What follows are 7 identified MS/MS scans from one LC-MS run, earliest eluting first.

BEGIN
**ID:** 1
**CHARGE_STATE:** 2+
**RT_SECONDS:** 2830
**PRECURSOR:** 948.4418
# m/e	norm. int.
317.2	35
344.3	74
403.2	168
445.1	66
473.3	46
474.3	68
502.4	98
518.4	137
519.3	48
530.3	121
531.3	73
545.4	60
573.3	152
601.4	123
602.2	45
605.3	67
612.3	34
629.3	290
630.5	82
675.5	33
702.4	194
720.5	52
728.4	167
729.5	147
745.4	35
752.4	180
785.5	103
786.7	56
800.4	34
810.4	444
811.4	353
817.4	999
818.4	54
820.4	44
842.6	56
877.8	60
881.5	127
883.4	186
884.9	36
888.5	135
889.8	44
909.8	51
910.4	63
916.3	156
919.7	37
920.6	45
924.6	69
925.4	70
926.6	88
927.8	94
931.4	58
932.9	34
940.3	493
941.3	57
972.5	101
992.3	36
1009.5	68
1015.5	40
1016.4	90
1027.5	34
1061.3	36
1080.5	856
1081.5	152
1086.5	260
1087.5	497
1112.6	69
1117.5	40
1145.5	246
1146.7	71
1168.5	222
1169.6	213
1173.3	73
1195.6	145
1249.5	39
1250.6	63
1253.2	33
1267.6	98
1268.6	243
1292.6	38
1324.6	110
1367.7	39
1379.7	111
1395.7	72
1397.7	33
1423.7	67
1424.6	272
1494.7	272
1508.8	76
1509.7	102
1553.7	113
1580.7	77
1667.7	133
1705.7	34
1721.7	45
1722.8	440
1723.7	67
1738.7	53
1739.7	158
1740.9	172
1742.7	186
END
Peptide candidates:
1) [TMT6plex]-NEGVVGGEDYEEVDR - confident
Modified residues: a TMT 6/10/11-plex tag on the N-terminus
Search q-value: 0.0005
Species: Homo sapiens
Measured neutral mass: 1894.869 Da
Interpreted peaks: y4 at 518.4 | y6 at 810.4 | y7 at 925.4 | y10 at 1168.5 | y11 at 1267.6 | y13 at 1423.7 | b1 at 344.3 | b2 at 473.3 | b3 at 530.3 | b4 at 629.3 | b5 at 728.4 | b6 at 785.5 | b9 at 1086.5 | b14 at 1721.7 | b4-NH3 at 612.3 | a3 at 502.4 | a4 at 601.4 | prec-NH3++ at 940.3 | y4 isotope at 519.3 | b4 isotope at 630.5 | b6 isotope at 786.7

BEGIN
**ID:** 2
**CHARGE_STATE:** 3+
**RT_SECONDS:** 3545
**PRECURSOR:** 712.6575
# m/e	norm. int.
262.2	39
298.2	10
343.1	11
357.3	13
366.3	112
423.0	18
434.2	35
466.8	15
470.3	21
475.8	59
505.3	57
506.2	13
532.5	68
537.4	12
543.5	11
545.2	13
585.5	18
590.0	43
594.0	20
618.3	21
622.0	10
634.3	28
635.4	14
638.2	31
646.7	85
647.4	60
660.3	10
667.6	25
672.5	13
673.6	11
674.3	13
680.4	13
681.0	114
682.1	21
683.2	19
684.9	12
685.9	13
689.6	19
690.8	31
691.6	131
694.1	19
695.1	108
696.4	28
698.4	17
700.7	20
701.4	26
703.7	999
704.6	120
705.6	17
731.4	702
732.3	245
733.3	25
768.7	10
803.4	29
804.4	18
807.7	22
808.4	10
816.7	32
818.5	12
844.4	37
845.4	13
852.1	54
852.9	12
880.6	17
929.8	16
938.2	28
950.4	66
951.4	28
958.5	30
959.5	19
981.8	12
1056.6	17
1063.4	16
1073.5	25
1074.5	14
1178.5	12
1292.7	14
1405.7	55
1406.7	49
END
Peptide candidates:
1) [TMT6plex]-ADEEEM[Oxidation]LDNLPEAGDSR - confident
Modified residues: a TMT 6/10/11-plex tag on the N-terminus and oxidation on M6
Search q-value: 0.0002
Species: Homo sapiens
Measured neutral mass: 2134.951 Da
Interpreted peaks: y2 at 262.2 | y4 at 434.2 | y5 at 505.3 | y6 at 634.3 | y7 at 731.4 | y7++ at 366.3 | y8 at 844.4 | y9 at 958.5 | y10 at 1073.5 | y12++ at 667.6 | b5 at 803.4 | b6 at 950.4 | b9++ at 646.7 | b10 at 1405.7 | b10++ at 703.7 | y5 isotope at 506.2 | y6 isotope at 635.4 | y7 isotope at 732.3 | b5 isotope at 804.4 | y8 isotope at 845.4 | b6 isotope at 951.4 | y9 isotope at 959.5 | y10 isotope at 1074.5 | b10 isotope at 1406.7

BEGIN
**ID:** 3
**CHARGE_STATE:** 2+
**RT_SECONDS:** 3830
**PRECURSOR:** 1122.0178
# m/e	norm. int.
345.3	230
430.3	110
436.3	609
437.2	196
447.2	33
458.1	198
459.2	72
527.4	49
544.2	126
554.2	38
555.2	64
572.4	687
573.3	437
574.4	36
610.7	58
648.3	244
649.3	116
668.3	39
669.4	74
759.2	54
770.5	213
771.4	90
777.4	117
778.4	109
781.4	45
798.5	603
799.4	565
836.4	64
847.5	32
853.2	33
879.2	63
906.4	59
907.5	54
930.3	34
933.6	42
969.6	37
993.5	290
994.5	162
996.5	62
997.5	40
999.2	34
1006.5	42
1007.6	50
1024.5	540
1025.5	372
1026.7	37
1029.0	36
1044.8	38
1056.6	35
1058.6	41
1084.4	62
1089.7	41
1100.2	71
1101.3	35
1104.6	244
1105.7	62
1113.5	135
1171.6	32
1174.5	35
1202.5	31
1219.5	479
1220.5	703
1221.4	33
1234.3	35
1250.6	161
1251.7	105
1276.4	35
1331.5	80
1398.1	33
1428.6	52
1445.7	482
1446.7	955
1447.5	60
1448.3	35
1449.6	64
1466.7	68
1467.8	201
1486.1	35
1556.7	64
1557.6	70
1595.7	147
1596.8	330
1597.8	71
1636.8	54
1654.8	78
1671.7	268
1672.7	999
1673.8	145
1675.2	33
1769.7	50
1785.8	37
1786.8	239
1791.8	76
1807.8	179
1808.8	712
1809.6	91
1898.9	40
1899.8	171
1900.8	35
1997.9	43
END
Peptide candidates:
1) [TMT6plex]-DLNPEPEPESEEPDGGFR - confident
Modified residues: a TMT 6/10/11-plex tag on the N-terminus
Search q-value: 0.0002
Species: Homo sapiens
Measured neutral mass: 2242.021 Da
Interpreted peaks: y4 at 436.3 | y6 at 648.3 | y7 at 777.4 | y8 at 906.4 | y9 at 993.5 | y11 at 1219.5 | y13 at 1445.7 | y15 at 1671.7 | y15++ at 836.4 | y16 at 1785.8 | y17 at 1898.9 | b1 at 345.3 | b2 at 458.1 | b3 at 572.4 | b4 at 669.4 | b5 at 798.5 | b7 at 1024.5 | b9 at 1250.6 | b11 at 1466.7 | b12 at 1595.7 | b14 at 1807.8 | y11-NH3 at 1202.5 | y12-NH3 at 1331.5 | y13-NH3 at 1428.6 | y14-H2O at 1556.7 | y14-NH3 at 1557.6 | y15-NH3 at 1654.8 | b5-NH3 at 781.4 | b7-H2O at 1006.5 | b7-NH3 at 1007.6 | b8-NH3 at 1104.6 | b11-NH3 at 1449.6 | a2 at 430.3 | a3 at 544.2 | a5 at 770.5 | a7 at 996.5 | y4 isotope at 437.2 | b2 isotope at 459.2 | y6 isotope at 649.3 | y9 isotope at 994.5 | b7 isotope at 1025.5 | b8-NH3 isotope at 1105.7 | b9 isotope at 1251.7

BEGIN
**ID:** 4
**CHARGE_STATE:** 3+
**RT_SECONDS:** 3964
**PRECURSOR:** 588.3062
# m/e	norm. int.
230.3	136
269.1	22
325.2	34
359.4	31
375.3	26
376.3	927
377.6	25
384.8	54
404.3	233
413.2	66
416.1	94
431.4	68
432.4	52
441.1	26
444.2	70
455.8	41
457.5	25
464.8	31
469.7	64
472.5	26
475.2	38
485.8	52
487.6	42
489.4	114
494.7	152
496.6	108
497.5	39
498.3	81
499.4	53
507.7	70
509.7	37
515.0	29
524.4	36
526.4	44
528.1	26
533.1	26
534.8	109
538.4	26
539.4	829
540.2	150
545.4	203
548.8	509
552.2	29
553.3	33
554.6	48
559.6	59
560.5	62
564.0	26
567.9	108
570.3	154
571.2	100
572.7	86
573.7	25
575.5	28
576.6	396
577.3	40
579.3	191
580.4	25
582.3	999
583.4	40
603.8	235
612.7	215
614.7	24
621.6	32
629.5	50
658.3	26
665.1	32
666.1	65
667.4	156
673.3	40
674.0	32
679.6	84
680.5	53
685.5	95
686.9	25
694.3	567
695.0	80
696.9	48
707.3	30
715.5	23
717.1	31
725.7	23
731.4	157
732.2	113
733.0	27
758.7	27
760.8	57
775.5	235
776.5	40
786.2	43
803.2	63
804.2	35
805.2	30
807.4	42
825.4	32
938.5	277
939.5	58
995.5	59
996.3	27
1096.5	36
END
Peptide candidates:
1) [TMT6plex]-TEEWYGTQYK[TMT6plex] - confident
Modified residues: a TMT 6/10/11-plex tag on the N-terminus and a TMT 6/10/11-plex tag on K10
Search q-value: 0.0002
Species: Homo sapiens
Measured neutral mass: 1761.897 Da
Interpreted peaks: y1 at 376.3 | y2 at 539.4 | y3 at 667.4 | y5 at 825.4 | y5++ at 413.2 | y6++ at 494.7 | b4 at 775.5 | b5 at 938.5 | b6 at 995.5 | b6++ at 498.3 | b7 at 1096.5 | b7++ at 548.8 | b8++ at 612.7 | b9++ at 694.3 | y5-H2O++ at 404.3 | b6-H2O++ at 489.4 | b8-H2O++ at 603.8 | b9-H2O++ at 685.5 | prec-H2O+++ at 582.3 | y2 isotope at 540.2 | b4 isotope at 776.5 | b5 isotope at 939.5 | b6 isotope at 996.3

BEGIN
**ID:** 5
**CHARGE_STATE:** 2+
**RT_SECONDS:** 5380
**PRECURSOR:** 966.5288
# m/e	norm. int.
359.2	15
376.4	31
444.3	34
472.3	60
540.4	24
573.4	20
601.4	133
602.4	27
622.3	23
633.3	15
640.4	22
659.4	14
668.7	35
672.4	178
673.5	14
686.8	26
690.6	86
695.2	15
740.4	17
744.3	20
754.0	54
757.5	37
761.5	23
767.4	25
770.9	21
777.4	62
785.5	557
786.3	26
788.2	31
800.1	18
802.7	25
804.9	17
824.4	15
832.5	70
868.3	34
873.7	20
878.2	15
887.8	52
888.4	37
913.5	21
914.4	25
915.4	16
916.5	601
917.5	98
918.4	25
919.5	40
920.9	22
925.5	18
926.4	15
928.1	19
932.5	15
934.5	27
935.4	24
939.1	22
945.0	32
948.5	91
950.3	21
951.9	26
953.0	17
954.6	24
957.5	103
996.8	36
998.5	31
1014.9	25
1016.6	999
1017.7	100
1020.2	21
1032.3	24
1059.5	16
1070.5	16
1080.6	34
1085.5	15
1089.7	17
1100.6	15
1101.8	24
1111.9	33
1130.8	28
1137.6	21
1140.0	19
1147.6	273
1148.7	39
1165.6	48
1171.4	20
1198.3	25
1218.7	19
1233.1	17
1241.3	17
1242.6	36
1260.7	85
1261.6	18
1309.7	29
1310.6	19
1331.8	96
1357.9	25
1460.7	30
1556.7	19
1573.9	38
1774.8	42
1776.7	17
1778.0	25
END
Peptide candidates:
1) [TMT6plex]-ELEALMPSAAGQEK[TMT6plex] - confident
Modified residues: a TMT 6/10/11-plex tag on the N-terminus and a TMT 6/10/11-plex tag on K14
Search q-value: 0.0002
Species: Homo sapiens
Measured neutral mass: 1931.043 Da
Interpreted peaks: y1 at 376.4 | y4 at 690.6 | y5 at 761.5 | y6 at 832.5 | y7 at 919.5 | y8 at 1016.6 | y9 at 1147.6 | y10 at 1260.7 | y11 at 1331.8 | y12 at 1460.7 | y13 at 1573.9 | b2 at 472.3 | b3 at 601.4 | b4 at 672.4 | b5 at 785.5 | b6 at 916.5 | b5-H2O at 767.4 | a2 at 444.3 | a3 at 573.4 | a5 at 757.5 | a6 at 888.4 | prec-H2O++ at 957.5 | b3 isotope at 602.4 | b5 isotope at 786.3 | b6 isotope at 917.5 | y8 isotope at 1017.7 | y9 isotope at 1148.7 | y10 isotope at 1261.6

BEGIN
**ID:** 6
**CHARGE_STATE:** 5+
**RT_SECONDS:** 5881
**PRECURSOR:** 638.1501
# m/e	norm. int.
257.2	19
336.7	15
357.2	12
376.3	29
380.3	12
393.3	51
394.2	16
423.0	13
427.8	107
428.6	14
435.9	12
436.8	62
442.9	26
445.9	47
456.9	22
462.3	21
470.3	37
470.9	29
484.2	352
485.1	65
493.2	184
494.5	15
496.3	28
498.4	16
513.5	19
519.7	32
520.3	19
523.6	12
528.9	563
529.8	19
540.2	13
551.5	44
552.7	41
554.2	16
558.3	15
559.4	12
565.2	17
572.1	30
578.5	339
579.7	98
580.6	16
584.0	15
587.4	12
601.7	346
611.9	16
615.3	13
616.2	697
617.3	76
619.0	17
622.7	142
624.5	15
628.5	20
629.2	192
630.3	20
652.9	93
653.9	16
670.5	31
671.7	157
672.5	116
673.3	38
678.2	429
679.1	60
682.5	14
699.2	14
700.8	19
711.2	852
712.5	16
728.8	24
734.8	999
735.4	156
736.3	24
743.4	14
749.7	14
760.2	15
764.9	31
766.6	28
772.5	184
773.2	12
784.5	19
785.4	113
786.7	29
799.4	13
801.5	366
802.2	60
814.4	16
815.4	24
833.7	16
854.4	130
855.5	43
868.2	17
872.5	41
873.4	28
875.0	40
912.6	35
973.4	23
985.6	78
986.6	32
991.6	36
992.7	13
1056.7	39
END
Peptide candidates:
1) [TMT6plex]-EAGAGGLSIAVEGPSK[TMT6plex]AEITFDDHK[TMT6plex] - confident
Modified residues: a TMT 6/10/11-plex tag on the N-terminus, a TMT 6/10/11-plex tag on K16 and a TMT 6/10/11-plex tag on K25
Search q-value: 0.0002
Species: Homo sapiens
Measured neutral mass: 3185.714 Da
Interpreted peaks: y1 at 376.3 | y3 at 628.5 | y6 at 991.6 | y9++ at 652.9 | y12+++ at 616.2 | y14+++ at 678.2 | y16+++ at 734.8 | y17+++ at 772.5 | y18+++ at 801.5 | b7 at 785.4 | b9 at 985.6 | b9++ at 493.2 | b10 at 1056.7 | b10++ at 528.9 | b11++ at 578.5 | b13++ at 671.7 | y13-H2O+++ at 629.2 | b8-H2O at 854.4 | y15+++ or b14-H2O++ at 711.2 | b8-H2O isotope at 855.5 | b9 isotope at 986.6 | y6 isotope at 992.7

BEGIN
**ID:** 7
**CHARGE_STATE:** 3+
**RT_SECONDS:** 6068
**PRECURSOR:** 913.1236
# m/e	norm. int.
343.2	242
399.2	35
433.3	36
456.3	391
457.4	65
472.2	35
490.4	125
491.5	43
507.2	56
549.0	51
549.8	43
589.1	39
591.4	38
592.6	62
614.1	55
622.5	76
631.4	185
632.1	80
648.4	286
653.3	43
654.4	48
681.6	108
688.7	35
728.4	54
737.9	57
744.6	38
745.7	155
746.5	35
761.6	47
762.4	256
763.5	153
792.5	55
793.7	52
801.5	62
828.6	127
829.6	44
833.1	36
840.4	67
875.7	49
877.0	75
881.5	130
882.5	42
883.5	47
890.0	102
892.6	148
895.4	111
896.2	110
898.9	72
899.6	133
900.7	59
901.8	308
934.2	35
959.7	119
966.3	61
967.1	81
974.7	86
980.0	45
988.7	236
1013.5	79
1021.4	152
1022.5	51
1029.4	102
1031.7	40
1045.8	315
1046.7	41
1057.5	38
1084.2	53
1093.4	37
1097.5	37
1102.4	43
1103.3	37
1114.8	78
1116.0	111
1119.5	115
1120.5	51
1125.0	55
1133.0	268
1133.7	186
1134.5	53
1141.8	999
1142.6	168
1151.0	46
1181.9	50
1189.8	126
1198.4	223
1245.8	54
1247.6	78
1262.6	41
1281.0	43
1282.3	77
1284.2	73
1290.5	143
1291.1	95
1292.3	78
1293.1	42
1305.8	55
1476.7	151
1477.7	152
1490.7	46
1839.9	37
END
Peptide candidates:
1) [TMT6plex]-IIPQFMC[Carbamidomethyl]QGGDFTNHNGTGGK[TMT6plex] - confident
Modified residues: a TMT 6/10/11-plex tag on the N-terminus, carbamidomethylation on C7 and a TMT 6/10/11-plex tag on K21
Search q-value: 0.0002
Species: Homo sapiens
Measured neutral mass: 2736.349 Da
Interpreted peaks: y2 at 433.3 | y3 at 490.4 | y4 at 591.4 | y5 at 648.4 | y6 at 762.4 | y7 at 899.6 | y8 at 1013.5 | y13 at 1490.7 | y13++ at 745.7 | y15++ at 890.0 | y17++ at 1029.4 | y19++ at 1141.8 | y20++ at 1198.4 | b1 at 343.2 | b2 at 456.3 | b5 at 828.6 | b6 at 959.7 | b7 at 1119.5 | b8 at 1247.6 | b11 at 1476.7 | b15++ at 988.7 | b16++ at 1045.8 | y9-NH3 at 1097.5 | y10++ or y5-NH3 at 631.4 | b10++ or b4 at 681.6 | b18-NH3++ or b18-H2O++ at 1116.0 | y19-NH3++ or y19-H2O++ at 1133.0 | b2 isotope at 457.4 | y3 isotope at 491.5 | y6 isotope at 763.5 | b5 isotope at 829.6 | y7 isotope at 900.7 | b7 isotope at 1120.5 | b11 isotope at 1477.7

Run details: Organism(s): Homo sapiens. Sample conditions: fraction: 2. The proteins had been digested by trypsin. Note that the data were acquired on Orbitrap Fusion Lumos with CID fragmentation. Fragment m/z values are accurate only to about 0.5.